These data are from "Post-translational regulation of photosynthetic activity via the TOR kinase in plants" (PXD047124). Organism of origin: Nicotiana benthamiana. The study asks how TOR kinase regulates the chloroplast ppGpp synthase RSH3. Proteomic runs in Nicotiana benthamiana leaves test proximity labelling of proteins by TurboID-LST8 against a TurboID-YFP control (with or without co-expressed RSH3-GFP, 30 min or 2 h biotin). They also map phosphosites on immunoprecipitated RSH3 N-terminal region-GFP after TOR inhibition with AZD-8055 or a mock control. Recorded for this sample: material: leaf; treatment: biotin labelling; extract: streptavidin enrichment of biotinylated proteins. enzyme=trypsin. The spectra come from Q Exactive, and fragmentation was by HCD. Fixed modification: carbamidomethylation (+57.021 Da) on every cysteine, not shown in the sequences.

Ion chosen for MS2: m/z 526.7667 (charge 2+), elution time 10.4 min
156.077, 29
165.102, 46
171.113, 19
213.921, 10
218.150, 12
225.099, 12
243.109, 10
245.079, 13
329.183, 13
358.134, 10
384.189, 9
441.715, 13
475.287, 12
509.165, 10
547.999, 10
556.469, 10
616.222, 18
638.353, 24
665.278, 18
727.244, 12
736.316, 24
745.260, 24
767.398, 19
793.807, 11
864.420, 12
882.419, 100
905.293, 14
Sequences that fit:
1. AVDEYKEAK (99%)
Formula: C46H73N11O17
Calculated mass: 1051.5186 Da
Error: +0.2 ppm
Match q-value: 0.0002
Neutral mass: 1051.519 Da
Order not fixed by the main ion series: A1-V2, K6-E7, A8-K9
Peak annotations:
* 218.15 = y2
* 475.29 = y4
* 638.35 = y5
* 767.40 = y6
* 882.42 = y7
* 441.72 = y7^2
* 171.11 = b2
* 329.18 = y3-18
* 864.42 = y7-18
* 245.08 = int. DE
Probably mixed in: FCEEEDSH, 2+, precursor 526.68. Ions: y1 156.08, y2 243.11, y3 358.13, y5 616.22, y6 745.26, y7 905.29